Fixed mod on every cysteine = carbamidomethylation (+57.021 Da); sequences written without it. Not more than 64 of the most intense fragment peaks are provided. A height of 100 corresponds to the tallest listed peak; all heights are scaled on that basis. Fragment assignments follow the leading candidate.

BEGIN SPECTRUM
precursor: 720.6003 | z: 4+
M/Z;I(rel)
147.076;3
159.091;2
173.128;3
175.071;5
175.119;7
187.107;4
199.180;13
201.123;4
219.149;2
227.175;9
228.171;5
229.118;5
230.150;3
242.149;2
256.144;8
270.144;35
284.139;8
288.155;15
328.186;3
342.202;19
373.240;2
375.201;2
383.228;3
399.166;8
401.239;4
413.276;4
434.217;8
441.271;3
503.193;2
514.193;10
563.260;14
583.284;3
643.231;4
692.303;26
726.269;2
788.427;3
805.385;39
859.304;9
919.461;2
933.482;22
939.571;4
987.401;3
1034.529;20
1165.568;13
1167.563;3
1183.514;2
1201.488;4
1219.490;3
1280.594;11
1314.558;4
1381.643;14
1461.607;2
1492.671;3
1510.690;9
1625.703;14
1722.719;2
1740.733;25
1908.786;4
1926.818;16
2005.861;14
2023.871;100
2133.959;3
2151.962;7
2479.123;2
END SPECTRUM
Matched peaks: 2023.871 y16+, 805.385 y6+, 270.144 b3-H2O+, 692.303 y5+, 1740.733 y14+, 933.482 y7+, 1034.529 y8+, 342.202 LLD internal, 1926.818 y15+, 288.155 b3+, 1381.643 y11+, 1625.703 y13+, 563.260 y4+, 2005.861 y16-H2O+, 199.180 IL-CO internal, 1165.568 y9+, 1280.594 y10+, 514.193 PWDD internal, 1510.690 y12+, 227.175 IL internal, 284.139 PW internal, 434.217 y3+, 399.166 PWD internal, 256.144 PW-CO internal, 2151.962 y17+, 175.119 y1+, 228.171 VK internal, 175.071 b2+, 229.118 LD internal, 401.239 b4+, 643.231 PWDDE internal, 201.123 SI internal, 147.076 a2+, 328.186 LDV internal, 383.228 b4-H2O+, 173.128 SI-CO internal, 230.150 TK internal, 583.284 y9++, 1492.671 y12-H2O+, 441.271 LLDV internal, 2133.959 y17-H2O+, 1722.719 y14-H2O+, 2479.123 y20+, 159.091 immonium W
Ranked matches: {"SSILLDVKPWDDETDMTKLEECVR": 0.99}
Modified residues: only the fixed ones
Formula: C123H199N31O44S2
Error: -0.3 ppm
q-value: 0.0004
Measured neutral mass: 2878.372 Da
Order taken from the database: L5-V7, C22-V23

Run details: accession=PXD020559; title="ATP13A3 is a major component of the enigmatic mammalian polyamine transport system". Organism: Cricetulus griseus. The sample: strain: CHO cells; material: cells; extract: membrane fraction. Digestion: trypsin. MS/MS acquired on Q Exactive HF. The software merged each recognised isotope cluster into one peak at charge 1.